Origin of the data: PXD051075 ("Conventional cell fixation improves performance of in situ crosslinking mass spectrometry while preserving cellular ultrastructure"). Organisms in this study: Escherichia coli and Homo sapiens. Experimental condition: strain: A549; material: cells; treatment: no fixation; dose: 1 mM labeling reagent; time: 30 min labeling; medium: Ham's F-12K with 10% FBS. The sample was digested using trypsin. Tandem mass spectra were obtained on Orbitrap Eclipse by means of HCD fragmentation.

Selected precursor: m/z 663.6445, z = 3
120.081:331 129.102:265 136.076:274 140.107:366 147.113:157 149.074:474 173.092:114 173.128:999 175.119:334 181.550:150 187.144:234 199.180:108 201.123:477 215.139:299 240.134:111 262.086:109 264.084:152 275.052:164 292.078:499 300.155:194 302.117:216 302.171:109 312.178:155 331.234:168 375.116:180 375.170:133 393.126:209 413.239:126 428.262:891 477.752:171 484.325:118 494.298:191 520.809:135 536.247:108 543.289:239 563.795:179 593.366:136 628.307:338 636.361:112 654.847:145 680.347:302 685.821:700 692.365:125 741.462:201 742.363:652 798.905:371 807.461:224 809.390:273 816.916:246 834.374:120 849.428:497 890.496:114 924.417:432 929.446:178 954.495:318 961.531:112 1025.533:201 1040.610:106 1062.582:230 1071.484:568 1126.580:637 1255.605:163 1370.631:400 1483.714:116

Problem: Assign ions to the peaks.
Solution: y1 +R at 175.119; y4 +GPV at 428.262; y5 +D at 543.289; y6 +H at 680.347; y7 +E at 809.390; y8 +D at 924.417; y9 +F at 1071.484; y9 2+ at 536.247; y10 +K(+56.03) at 1255.605; y10 2+ at 628.307; y11 +D at 1370.631; y11 2+ at 685.821; y12 +I at 1483.714; y12 2+ at 742.363; y13 2+ +L at 798.905; y14 2+ +T at 849.428; y15 2+ +C(+57.02) at 929.446; b2 +MC(+57.02) at 292.078; b3 +T at 393.126; b3-H2O at 375.116; a2 at 264.084; internal TL-CO at 187.144; internal TL at 215.139; internal C(+57.02)T at 262.086; internal DK(+56.03) at 300.155; internal C(+57.02)TL at 375.170; internal IDK(+56.03) at 413.239; immonium F at 120.081

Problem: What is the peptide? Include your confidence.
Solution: MC(+57.02)TLIDK(+56.03)FDEHDGPVR - high, 90%

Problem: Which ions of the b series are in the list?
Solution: b2 and b3.